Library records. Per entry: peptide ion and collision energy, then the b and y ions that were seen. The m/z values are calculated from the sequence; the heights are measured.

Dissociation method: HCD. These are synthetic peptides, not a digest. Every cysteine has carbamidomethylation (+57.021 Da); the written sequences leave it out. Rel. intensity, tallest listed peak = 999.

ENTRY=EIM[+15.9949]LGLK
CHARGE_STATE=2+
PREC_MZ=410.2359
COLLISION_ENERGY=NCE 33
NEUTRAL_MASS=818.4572
147.113:882 <y1>
243.134:49 <b2>
260.197:286 <y2>
289.173:38 <y5 2+>
317.218:999 <y3>
345.715:11 <y6 2+>
390.169:15 <b3>
430.302:663 <y4>
577.338:539 <y5>
690.422:28 <y6>

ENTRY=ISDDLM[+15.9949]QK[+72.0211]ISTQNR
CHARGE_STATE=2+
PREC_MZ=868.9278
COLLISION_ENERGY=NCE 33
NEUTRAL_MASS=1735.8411
175.119:172 <y1>
201.123:85 <b2>
289.162:75 <y2>
316.150:36 <b3>
417.220:96 <y3>
431.177:246 <b4>
518.268:219 <y4>
544.261:55 <b5>
597.301:27 <y9 2+>
605.300:999 <y5>
691.297:34 <b6>
718.384:613 <y6>
819.355:46 <b7>
918.500:468 <y7>
1019.471:81 <b8>
1046.559:469 <y8>
1193.594:211 <y9>
1306.678:37 <y10>
1421.705:44 <y11>
1536.732:21 <y12>
1623.764:33 <y13>

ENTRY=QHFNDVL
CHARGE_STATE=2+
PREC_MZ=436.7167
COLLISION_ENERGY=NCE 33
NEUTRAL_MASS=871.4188
132.102:999 <y1>
266.125:402 <b2>
413.193:231 <b3>
527.236:116 <b4>
642.263:490 <b5>
741.331:113 <b6>